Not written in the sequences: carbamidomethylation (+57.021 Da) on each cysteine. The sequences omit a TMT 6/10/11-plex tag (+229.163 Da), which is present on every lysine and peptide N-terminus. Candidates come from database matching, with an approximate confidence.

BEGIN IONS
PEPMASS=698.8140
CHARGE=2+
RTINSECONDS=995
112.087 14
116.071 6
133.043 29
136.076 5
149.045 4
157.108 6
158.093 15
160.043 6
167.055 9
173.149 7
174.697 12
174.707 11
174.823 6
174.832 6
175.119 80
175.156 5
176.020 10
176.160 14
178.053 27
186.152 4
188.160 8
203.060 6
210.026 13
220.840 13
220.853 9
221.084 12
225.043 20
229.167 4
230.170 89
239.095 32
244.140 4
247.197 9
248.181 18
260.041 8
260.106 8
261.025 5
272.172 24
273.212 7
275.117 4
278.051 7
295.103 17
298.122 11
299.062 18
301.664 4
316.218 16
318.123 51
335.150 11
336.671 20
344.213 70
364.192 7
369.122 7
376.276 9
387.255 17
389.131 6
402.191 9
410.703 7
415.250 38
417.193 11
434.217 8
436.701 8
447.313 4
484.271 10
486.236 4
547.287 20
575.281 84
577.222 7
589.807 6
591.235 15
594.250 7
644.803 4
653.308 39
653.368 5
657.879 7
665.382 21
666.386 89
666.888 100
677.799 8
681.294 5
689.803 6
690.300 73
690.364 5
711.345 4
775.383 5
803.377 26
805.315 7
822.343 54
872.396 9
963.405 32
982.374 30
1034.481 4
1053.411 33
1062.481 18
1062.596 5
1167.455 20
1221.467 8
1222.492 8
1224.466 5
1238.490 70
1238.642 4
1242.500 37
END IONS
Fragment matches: 175.119 (y1); 335.150 (y2); 434.217 (y3); 594.250 (y4); 822.343 (y6); 982.374 (y7); 1053.411 (y8); 344.213 (b1); 415.250 (b2); 575.281 (b3); 803.377 (b5); 963.405 (b6); 1062.481 (b7); 157.108 (y1-18); 158.093 (y1-17); 318.123 (y2-17); 417.193 (y3-17); 577.222 (y4-17); 805.315 (y6-17); 316.218 (a1); 387.255 (a2); 547.287 (a3); 775.383 (a5); 1034.481 (a7); 689.803 (parent-18(2+)); 690.300 (parent-17(2+)); 389.131 (internal CPM); 112.087 (Imm-R-17); 133.043 (Imm-C(cam)); 230.170 (tag ion)
Possible sequences:
  NACPMCVCR: high, 99%
Molecular formula: C51[13C]4H94N17[15N]O16S4 | Monoisotopic mass: 1395.6083 Da | From protein: 4Fe-4S dicluster domain-containing protein (DQK91_21730, A0A6P1ZAH7) | Residues whose order the peaks leave open: P4-M5

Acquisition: Organism(s): Oceanidesulfovibrio marinus. The sample: run type: fraction series; strain: CS1; material: cells. Protease: trypsin. Measured on Q Exactive Plus (HCD).